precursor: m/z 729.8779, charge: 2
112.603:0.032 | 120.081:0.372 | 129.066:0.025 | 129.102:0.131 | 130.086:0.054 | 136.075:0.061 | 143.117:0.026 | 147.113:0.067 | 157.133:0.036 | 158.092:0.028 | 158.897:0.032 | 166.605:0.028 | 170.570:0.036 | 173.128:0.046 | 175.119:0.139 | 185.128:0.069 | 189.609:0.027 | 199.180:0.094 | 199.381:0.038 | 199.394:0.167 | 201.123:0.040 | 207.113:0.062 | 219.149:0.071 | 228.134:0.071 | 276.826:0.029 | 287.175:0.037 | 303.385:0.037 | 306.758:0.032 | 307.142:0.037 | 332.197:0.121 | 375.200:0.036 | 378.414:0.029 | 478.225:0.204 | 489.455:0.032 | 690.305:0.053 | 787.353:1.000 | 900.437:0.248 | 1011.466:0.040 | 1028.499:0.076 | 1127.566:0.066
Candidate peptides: {"LAFVQLPPDTSDR": "high"}
Formula: C65H103N17O21; Calculated mass: 1457.7514 Da; Intensity explained: 67%; Backbone bonds with an ion: 8 of 12; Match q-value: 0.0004; Order not fixed by the main ion series: L1-A2, P8-D9, T10-D12
Matched peaks:
175.119: y1
478.225: y4
690.305: y6
787.353: y7
900.437: y8
1028.499: y9
1127.566: y10
185.128: b2
332.197: b3
158.092: y1-NH3
1011.466: y9-NH3
157.133: a2
228.134: internal VQ
375.200: internal FVQ
120.081: Imm-F

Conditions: This one is from Schistosoma mansoni. Conditions of this sample: material: esophageal fragment of adult worm; time: adult, 45 days after mouse infection. The peptides result from digestion with trypsin. Acquisition instrument: Q Exactive HF.